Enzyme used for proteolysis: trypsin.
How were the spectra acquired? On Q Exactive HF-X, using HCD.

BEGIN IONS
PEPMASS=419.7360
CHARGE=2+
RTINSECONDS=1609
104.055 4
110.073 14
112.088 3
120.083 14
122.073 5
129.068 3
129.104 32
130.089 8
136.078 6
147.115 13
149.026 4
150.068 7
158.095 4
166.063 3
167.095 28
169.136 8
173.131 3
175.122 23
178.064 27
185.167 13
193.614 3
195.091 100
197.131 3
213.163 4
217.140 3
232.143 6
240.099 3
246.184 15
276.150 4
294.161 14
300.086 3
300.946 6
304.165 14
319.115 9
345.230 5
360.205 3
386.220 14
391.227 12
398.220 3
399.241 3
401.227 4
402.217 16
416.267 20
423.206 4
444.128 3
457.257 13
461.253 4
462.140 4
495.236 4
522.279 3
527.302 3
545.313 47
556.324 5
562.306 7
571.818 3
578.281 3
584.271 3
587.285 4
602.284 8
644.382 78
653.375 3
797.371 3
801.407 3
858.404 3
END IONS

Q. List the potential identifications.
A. GHVEAGLR (high)

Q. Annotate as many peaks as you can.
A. 110.073 [Imm-H]; 112.088 [Imm-R-NH3]; 129.068 [internal AG]; 158.095 [y1-NH3+]; 167.095 [a2+]; 175.122 [y1+]; 195.091 [b2+]; 276.150 [b3-H2O+]; 294.161 [b3+]; 345.230 [y3+]; 391.227 [y7++]; 399.241 [y4-NH3+]; 416.267 [y4+]; 423.206 [b4+]; 527.302 [y5-H2O+]; 545.313 [y5+]; 644.382 [y6+]

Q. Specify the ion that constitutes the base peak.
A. Assignment for m/z 195.091: b2+, i.e. the first 2 residues (GH), charge 1+.

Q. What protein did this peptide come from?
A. UDP-N-acetylglucosamine 2-epimerase (non-hydrolyzing) (CKN69_01980, A0A7Z8D0H6, Carnobacterium divergens), residues 118 to 125; number of other genes with the same peptide: 3.